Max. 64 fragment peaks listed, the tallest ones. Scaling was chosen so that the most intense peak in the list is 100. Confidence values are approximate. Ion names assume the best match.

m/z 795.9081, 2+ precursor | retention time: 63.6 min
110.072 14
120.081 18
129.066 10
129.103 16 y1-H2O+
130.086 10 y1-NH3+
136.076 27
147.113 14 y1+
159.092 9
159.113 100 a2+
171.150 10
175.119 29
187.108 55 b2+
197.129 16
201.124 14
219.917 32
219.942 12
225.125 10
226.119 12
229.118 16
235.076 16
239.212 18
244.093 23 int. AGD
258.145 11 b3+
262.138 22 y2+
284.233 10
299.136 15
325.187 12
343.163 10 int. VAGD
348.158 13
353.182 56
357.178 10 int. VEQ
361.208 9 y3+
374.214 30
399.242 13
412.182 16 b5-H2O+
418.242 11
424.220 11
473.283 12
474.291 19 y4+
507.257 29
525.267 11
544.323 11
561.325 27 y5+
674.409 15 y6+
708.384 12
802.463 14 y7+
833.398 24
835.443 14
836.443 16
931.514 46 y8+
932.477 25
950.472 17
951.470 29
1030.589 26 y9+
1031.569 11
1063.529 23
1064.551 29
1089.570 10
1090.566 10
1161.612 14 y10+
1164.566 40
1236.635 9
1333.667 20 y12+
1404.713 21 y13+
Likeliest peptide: SVAGDMVEQISLVDK - 0.99
Molecular formula: C67H115N17O25S

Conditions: The material is from Drosophila melanogaster. Sample details: material: flight muscle. The enzyme used for digestion was trypsin. The instrument in this experiment was Q Exactive HF; ions were fragmented by HCD.